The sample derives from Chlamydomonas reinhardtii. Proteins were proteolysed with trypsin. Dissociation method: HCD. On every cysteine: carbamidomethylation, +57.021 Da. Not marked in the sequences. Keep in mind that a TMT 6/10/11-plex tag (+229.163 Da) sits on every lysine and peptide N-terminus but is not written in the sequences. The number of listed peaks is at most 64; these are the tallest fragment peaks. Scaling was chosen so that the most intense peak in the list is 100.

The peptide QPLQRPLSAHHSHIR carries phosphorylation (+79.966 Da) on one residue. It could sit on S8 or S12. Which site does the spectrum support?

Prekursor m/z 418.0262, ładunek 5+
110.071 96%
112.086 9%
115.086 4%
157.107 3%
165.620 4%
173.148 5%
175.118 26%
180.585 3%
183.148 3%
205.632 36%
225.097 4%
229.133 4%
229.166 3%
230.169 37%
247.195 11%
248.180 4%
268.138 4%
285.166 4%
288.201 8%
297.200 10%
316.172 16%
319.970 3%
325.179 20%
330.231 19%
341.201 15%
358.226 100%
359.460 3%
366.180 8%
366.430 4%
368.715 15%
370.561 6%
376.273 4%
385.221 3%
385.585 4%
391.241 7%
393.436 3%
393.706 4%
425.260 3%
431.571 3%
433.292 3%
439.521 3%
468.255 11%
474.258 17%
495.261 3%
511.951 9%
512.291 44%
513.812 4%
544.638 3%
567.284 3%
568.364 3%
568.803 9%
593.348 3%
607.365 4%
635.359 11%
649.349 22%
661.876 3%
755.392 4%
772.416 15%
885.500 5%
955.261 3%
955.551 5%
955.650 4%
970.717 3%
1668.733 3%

The modification is assigned to S8: QPLQRPLS(+79.97)AHHSHIR. Checked against y5²⁺ at 325.179, y4 at 512.291 and y5 at 649.349: S8 fits, no fit for S12.

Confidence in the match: 99%
Peak assignments:
175.118,y1
288.201,y2
425.260,y3
512.291,y4
649.349,y5
325.179,y5²⁺
393.706,y6²⁺
358.226,b1
568.364,b3
157.107,y1-H2O
495.261,y4-NH3
316.172,y5-H2O²⁺
568.803,y10-H3PO4²⁺
330.231,a1
225.097,int(HS)
285.166,int(QR)
110.071,H immonium
112.086,R-NH3 immonium
230.169,tag ion